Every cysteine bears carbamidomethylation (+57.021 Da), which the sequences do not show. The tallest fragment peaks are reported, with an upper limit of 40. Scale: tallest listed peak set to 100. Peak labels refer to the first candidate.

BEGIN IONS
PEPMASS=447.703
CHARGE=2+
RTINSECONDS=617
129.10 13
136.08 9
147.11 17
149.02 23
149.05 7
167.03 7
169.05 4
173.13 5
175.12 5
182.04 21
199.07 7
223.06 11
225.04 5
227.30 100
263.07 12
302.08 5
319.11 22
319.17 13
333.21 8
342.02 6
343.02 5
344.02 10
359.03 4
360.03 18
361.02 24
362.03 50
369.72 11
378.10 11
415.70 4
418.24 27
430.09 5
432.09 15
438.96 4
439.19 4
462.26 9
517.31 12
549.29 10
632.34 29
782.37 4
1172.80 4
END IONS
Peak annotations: 175.12 y1, 319.17 y3, 418.24 y4, 517.31 y5, 632.34 y6, 263.07 b2, 378.10 b3, 199.07 b2-CH4SO, 415.70 parent-CH4SO^2, 439.19 parent-NH3^2
Match: DM[+15.9949]DVVSGR
Reliability: high
Formula: C34H59N11O15S | Calculated mass: 893.3913 Da | Share of listed intensity explained: 22% | Protein's organism: Homo sapiens | Observed mass: 893.391 Da | Order not fixed by the main ion series: D1-M2, S6-G7

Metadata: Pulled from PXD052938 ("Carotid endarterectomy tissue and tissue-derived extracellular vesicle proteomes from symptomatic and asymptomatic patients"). In terms of species, the sample is from Homo sapiens. Protease: trypsin. Instrument and fragmentation method: Orbitrap Exploris 480, HCD.